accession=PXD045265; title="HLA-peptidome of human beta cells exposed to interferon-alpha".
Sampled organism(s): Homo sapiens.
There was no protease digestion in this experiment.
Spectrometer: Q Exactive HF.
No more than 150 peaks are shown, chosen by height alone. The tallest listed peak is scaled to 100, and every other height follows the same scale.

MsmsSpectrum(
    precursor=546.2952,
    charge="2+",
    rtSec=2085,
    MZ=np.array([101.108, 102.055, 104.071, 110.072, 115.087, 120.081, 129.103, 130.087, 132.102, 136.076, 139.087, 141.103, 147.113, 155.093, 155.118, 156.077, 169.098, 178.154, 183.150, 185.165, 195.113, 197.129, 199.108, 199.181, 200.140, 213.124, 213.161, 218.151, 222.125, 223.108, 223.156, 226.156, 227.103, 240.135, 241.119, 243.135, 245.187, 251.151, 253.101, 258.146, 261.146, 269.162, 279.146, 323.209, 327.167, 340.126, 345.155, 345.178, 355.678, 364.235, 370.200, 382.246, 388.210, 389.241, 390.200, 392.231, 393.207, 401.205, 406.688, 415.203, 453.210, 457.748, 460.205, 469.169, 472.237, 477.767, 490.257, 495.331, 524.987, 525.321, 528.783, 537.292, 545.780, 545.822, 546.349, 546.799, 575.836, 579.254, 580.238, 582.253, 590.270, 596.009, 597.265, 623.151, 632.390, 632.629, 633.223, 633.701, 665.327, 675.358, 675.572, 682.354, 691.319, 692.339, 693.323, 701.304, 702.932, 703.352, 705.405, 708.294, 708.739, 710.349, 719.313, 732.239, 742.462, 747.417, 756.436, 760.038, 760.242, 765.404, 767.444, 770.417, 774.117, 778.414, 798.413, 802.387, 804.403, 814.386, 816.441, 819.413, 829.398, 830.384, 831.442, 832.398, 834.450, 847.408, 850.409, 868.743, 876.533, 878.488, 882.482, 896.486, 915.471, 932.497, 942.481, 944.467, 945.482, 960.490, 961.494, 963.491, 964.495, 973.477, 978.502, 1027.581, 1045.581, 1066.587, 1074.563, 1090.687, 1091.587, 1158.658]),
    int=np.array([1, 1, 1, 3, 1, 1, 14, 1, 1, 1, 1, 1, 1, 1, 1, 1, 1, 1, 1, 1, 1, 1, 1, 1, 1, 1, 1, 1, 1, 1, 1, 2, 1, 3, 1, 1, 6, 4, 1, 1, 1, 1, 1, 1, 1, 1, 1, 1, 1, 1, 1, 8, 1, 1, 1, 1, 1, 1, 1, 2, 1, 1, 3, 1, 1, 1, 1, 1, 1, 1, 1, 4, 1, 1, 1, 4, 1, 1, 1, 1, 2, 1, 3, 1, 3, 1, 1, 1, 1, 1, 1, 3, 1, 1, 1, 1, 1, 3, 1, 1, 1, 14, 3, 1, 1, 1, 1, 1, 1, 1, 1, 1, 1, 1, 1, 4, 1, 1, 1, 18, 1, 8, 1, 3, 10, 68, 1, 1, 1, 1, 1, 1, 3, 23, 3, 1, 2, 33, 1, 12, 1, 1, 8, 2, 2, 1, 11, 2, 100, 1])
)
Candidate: KESDHIHII (very strong)
Modified residues: none | Calculated monoisotopic mass: 1090.5771 Da | Mass error: -1.2 ppm | Share of listed intensity explained: 78% | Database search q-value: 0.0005 | Organism: Homo sapiens | Measured neutral mass: 1090.576 Da | Stretches of unproven order: none
Peak labels: 101.108 = a1; 102.055 = imm E; 110.072 = imm H; 132.102 = y1; 223.156 = internal-HI-CO; 240.135 = b2-H2O; 241.119 = b2-NH3; 245.187 = y2; 251.151 = internal-HI; 258.146 = b2; 327.167 = b3-H2O; 340.126 = internal-SDH; 345.178 = b3; 355.678 = b6²⁺; 364.235 = y3-H2O; 382.246 = y3; 388.210 = internal-HIH; 415.203 = b7-H2O²⁺; 453.210 = internal-SDHI; 460.205 = b4; 469.169 = internal-ESDH; 472.237 = b8-NH3²⁺; 495.331 = y4; 537.292 = prec-H2O²⁺; 579.254 = b5-H2O; 580.238 = b5-NH3; 597.265 = b5; 632.390 = y5; 682.354 = a6; 692.339 = b6-H2O; 693.323 = b6-NH3; 710.349 = b6; 747.417 = y6; 816.441 = y7-H2O; 819.413 = a7; 829.398 = b7-H2O; 830.384 = b7-NH3; 834.450 = y7; 847.408 = b7; 932.497 = a8; 942.481 = b8-H2O; 945.482 = y8-H2O; 960.490 = b8; 961.494 = b8 M+1; 963.491 = y8; 964.495 = y8 M+1; 1091.587 = prec